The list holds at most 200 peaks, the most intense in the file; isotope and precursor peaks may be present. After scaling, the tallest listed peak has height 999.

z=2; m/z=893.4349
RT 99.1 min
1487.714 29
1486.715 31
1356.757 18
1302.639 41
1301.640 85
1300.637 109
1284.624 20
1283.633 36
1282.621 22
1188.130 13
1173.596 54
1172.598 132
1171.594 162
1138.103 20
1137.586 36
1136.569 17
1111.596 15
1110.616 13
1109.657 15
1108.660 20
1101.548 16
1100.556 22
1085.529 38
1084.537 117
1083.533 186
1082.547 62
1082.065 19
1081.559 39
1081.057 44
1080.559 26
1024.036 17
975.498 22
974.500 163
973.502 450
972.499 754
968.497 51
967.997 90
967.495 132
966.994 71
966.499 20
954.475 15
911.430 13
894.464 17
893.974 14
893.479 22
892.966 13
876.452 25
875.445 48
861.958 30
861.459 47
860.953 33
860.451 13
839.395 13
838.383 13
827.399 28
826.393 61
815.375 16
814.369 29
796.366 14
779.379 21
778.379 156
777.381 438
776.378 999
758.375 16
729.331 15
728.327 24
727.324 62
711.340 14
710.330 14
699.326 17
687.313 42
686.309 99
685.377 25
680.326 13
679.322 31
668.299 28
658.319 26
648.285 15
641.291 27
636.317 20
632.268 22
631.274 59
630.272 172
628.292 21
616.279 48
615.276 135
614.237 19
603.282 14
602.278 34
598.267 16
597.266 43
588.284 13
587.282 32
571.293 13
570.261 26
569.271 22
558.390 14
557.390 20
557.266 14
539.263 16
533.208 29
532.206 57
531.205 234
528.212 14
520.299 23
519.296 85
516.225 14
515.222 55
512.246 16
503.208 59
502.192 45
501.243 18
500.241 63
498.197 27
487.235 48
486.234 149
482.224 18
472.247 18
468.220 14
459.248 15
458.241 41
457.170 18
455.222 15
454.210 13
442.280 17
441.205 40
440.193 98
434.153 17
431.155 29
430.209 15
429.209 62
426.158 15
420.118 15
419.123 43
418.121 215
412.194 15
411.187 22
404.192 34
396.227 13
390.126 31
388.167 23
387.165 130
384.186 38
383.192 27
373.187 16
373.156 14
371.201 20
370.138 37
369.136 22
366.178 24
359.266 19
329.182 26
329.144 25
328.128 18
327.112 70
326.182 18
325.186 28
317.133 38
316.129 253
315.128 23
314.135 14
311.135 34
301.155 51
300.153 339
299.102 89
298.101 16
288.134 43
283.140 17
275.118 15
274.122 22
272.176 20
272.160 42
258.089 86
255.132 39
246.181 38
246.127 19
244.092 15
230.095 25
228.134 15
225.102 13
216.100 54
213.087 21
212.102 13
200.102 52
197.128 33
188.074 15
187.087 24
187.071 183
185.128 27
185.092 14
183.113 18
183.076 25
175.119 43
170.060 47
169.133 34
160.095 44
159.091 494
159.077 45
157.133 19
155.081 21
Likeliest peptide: DALWEAQPVPC[Carbamidomethyl]C[Carbamidomethyl]IVK
Confidence: high, 99%
Calculated mass: 1784.8590 Da
Observed mass: 1784.855 Da
Residues the ladder does not order: D1-A2, V14-K15
Interpreted peaks: [(157.133, "internal AL-CO"), (159.077, "a2"), (159.091, "Imm-W"), (160.095, "Imm-W isotope"), (169.133, "internal PV-CO"), (185.128, "internal AL"), (187.071, "b2"), (188.074, "b2 isotope"), (197.128, "internal PV"), (200.102, "internal AQ"), (230.095, "internal PC[Carbamidomethyl]-CO"), (246.127, "internal C[Carbamidomethyl]I-CO"), (246.181, "y2"), (258.089, "internal PC[Carbamidomethyl]"), (272.160, "a3"), (274.122, "internal C[Carbamidomethyl]I"), (288.134, "internal WE-CO"), (300.153, "b3"), (301.155, "b3 isotope"), (311.135, "internal EAQ-H2O"), (316.129, "internal WE"), (317.133, "internal WE isotope"), (325.186, "internal QPV"), (329.144, "internal EAQ"), (359.266, "y3"), (373.187, "internal C[Carbamidomethyl]IV"), (387.165, "internal WEA"), (388.167, "internal WEA isotope"), (418.121, "internal PC[Carbamidomethyl]C[Carbamidomethyl]"), (419.123, "internal PC[Carbamidomethyl]C[Carbamidomethyl] isotope"), (429.209, "internal LWE"), (430.209, "internal LWE isotope"), (434.153, "internal C[Carbamidomethyl]C[Carbamidomethyl]I"), (454.210, "internal PVPC[Carbamidomethyl]"), (458.241, "a4"), (459.248, "a4 isotope"), (468.220, "b4-H2O"), (486.234, "b4"), (487.235, "b4 isotope"), (515.222, "internal WEAQ"), (516.225, "internal WEAQ isotope"), (519.296, "y4"), (520.299, "y4 isotope"), (531.205, "internal PC[Carbamidomethyl]C[Carbamidomethyl]I"), (532.206, "internal PC[Carbamidomethyl]C[Carbamidomethyl]I isotope"), (533.208, "internal PC[Carbamidomethyl]C[Carbamidomethyl]I 2nd isotope"), (587.282, "a5"), (588.284, "a5 isotope"), (597.266, "b5-H2O"), (598.267, "b5-H2O isotope"), (615.276, "b5"), (616.279, "b5 isotope"), (630.272, "internal PC[Carbamidomethyl]C[Carbamidomethyl]IV"), (631.274, "internal PC[Carbamidomethyl]C[Carbamidomethyl]IV isotope"), (658.319, "a6"), (668.299, "b6-H2O"), (679.322, "y5"), (680.326, "y5 isotope"), (686.309, "b6"), (687.313, "b6 isotope"), (727.324, "internal PVPC[Carbamidomethyl]C[Carbamidomethyl]I"), (728.327, "internal PVPC[Carbamidomethyl]C[Carbamidomethyl]I isotope"), (729.331, "internal PVPC[Carbamidomethyl]C[Carbamidomethyl]I 2nd isotope"), (776.378, "y6"), (777.381, "y6 isotope"), (778.379, "y6 2nd isotope"), (779.379, "y6 3rd isotope"), (796.366, "b7-H2O"), (814.369, "b7"), (815.375, "b7 isotope"), (875.445, "y7"), (876.452, "y7 isotope"), (911.430, "b8"), (972.499, "y8"), (973.502, "y8 isotope"), (974.500, "y8 2nd isotope"), (975.498, "y8 3rd isotope"), (1083.533, "y9-NH3"), (1084.537, "y9-NH3 isotope"), (1100.556, "y9"), (1171.594, "y10"), (1172.598, "y10 isotope"), (1173.596, "y10 2nd isotope"), (1282.621, "y11-H2O"), (1300.637, "y11"), (1301.640, "y11 isotope"), (1302.639, "y11 2nd isotope"), (1486.715, "y12"), (1487.714, "y12 isotope")]

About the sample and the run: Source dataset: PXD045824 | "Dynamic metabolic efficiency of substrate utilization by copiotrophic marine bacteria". Organisms in this study: Alteromonas macleodii and Ruegeria pomeroyi DSS-3. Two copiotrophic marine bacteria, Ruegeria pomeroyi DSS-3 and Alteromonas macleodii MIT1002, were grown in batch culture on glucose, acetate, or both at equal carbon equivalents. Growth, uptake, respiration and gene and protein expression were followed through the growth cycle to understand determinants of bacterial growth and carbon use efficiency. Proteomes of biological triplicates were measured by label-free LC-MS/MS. Sample conditions: strain: DSS-3; material: cells; medium: glucose + acetate. Protease for the digest: trypsin. Acquisition instrument: Orbitrap Fusion.